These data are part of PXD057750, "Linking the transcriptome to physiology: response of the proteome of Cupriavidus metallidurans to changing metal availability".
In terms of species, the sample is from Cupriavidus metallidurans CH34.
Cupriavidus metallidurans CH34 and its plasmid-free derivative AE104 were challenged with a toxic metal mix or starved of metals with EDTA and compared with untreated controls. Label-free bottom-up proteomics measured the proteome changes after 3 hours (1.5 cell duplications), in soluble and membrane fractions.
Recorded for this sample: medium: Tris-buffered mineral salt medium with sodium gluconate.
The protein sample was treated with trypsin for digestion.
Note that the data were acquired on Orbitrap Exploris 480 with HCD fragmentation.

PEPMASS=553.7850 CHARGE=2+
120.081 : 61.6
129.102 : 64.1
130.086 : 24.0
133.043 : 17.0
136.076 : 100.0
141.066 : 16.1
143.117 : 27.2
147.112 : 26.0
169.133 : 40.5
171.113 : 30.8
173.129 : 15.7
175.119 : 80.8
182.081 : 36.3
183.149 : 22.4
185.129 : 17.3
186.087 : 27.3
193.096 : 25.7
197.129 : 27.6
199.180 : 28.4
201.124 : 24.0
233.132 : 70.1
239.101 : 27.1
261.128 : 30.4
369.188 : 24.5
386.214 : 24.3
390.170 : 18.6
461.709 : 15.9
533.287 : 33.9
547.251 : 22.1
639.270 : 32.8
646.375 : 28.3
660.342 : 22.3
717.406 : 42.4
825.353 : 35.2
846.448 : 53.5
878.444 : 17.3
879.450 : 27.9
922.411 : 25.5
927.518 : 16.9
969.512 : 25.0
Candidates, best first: {"M[+15.9949]LEALFPNR": "99%"}
Calculated monoisotopic mass: 1105.5590 Da; Precursor error: -3.2 ppm; Protein match: Luciferase-like monooxygenase (Rmet_2888, Q1LJB5); Position in protein: 99-107; Measured neutral mass: 1105.555 Da; Residues the ladder does not order: M1-L2, P7-N8
Fragment matches:
120.081	immonium F
175.119	y1
197.129	b2-CH4SO
233.132	a2
261.128	b2
369.188	y3-NH3
386.214	y3
390.170	b3
533.287	y4
646.375	y5
717.406	y6
846.448	y7